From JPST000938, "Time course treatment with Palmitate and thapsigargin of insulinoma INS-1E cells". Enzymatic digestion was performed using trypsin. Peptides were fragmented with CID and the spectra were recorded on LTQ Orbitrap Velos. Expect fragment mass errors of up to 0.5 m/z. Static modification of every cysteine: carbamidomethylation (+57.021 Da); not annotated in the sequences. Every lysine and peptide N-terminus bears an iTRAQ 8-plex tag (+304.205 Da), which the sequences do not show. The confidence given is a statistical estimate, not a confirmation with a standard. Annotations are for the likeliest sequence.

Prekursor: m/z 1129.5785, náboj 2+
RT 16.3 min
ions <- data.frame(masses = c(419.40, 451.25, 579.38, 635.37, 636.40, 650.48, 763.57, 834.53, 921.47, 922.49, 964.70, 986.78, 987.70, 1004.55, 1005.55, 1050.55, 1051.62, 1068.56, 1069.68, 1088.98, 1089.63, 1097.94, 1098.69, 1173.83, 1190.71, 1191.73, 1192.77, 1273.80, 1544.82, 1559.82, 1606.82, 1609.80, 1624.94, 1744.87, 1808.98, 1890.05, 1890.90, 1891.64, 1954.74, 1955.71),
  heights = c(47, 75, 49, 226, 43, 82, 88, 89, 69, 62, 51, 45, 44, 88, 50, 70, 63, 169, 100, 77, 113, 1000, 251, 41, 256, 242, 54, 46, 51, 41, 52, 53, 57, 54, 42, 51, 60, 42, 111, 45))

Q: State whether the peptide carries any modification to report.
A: Yes, specifically oxidation on M7.

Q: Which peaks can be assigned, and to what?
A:
- 419.40: b1
- 451.25: y1
- 579.38: y2
- 635.37: b3
- 636.40: b3 13C
- 650.48: y3
- 763.57: b4
- 834.53: b5
- 921.47: b6
- 964.70: y6
- 1050.55: b7-H2O
- 1068.56: b7
- 1069.68: b7 13C
- 1173.83: y8-NH3
- 1190.71: y8
- 1191.73: y8 13C
- 1606.82: y12-NH3

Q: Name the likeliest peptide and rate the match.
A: NTDQASM[Oxidation]PENTVAQK - near certain, 99%

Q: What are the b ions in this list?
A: b1, b3, b4, b5, b6 and b7.

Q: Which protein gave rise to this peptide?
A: Myosin-10 (Myh10, Q9JLT0, Rattus norvegicus), residues 366 to 380; number of other genes with the same peptide: 2.

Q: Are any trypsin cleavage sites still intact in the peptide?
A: None present.

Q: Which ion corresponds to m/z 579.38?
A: m/z 579.38 corresponds to y2, i.e. the last 2 residues (QK), charge 1+.